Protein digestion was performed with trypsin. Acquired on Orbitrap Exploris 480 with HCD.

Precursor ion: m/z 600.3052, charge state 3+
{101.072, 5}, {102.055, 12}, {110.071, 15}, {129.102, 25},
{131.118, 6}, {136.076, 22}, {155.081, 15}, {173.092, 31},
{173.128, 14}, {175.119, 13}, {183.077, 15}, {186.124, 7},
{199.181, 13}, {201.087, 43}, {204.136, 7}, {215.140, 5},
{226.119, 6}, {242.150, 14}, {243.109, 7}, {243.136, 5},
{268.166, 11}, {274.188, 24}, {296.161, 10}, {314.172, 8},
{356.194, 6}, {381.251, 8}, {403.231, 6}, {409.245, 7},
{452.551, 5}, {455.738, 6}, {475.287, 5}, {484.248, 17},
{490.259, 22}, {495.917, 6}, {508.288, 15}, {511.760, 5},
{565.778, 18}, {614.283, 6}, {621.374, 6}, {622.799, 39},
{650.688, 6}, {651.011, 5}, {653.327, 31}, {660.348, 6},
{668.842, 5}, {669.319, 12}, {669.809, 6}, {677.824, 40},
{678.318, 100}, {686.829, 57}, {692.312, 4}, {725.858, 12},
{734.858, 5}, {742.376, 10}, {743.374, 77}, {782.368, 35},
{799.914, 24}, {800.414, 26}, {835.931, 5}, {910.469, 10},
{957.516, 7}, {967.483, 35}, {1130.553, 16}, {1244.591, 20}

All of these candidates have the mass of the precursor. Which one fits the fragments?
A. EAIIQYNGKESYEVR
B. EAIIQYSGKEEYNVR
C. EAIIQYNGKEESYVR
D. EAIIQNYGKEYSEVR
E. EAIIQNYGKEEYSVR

D
Matches among the b and y ions: 16 for A, 9 for B, 15 for C, 19 for D and 17 for E.

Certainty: 99%
Interpreted peaks: 175.12 = y1, 274.19 = y2, 403.23 = y3, 490.26 = y4, 653.33 = y5, 782.37 = y6, 910.47 = y7, 455.74 = y7^2+, 967.48 = y8, 484.25 = y8^2+, 1130.55 = y9, 565.78 = y9^2+, 1244.59 = y10, 622.80 = y10^2+, 686.83 = y11^2+, 743.37 = y12^2+, 495.92 = y12^3+, 799.91 = y13^2+, 201.09 = b2, 314.17 = b3, 614.28 = y10-NH3^2+, 677.82 = y11-H2O^2+, 678.32 = y11-NH3^2+, 734.86 = y12-NH3^2+, 183.08 = b2-H2O, 296.16 = b3-H2O, 409.25 = b4-H2O, 102.06 = a1, 173.09 = a2, 186.12 = internal GK, 242.15 = internal IQ, 243.11 = internal QN, 356.19 = internal IQN, 101.07 = imm(Q), 136.08 = imm(Y), 800.41 = y13^2+ iso1